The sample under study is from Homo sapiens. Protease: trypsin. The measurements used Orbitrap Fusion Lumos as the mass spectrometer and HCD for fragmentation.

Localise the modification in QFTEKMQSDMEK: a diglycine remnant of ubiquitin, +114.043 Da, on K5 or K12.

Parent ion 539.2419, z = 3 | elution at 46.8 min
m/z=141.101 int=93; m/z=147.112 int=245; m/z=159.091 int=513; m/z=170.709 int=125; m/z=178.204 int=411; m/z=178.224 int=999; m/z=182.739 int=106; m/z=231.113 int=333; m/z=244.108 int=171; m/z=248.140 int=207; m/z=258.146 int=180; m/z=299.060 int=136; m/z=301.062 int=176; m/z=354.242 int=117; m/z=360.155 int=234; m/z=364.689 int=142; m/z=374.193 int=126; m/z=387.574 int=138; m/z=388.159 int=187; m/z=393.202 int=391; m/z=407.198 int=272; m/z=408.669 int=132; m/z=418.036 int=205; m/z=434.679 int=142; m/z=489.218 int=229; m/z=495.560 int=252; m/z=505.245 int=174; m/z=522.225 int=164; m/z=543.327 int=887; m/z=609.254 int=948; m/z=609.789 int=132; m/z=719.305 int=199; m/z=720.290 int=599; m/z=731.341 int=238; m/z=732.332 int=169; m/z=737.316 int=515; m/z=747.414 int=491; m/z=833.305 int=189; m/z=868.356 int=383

Assigned site K5: QFTEK[GG]MQSDMEK. The fragment evidence, y5 at 609.254, y6 at 737.316 and y7 at 868.356, agrees with K5 but not with K12.

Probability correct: 99%
What each peak is: 609.25 = y5; 720.29 = y6-NH3; 737.32 = y6; 868.36 = y7; 407.20 = y3; 147.11 = y1; 731.34 = b5-NH3; 360.16 = b3-NH3; 248.14 = a2; 719.31 = y6-H2O; 258.15 = y2-H2O; 522.23 = y4; 434.68 = y7(2+)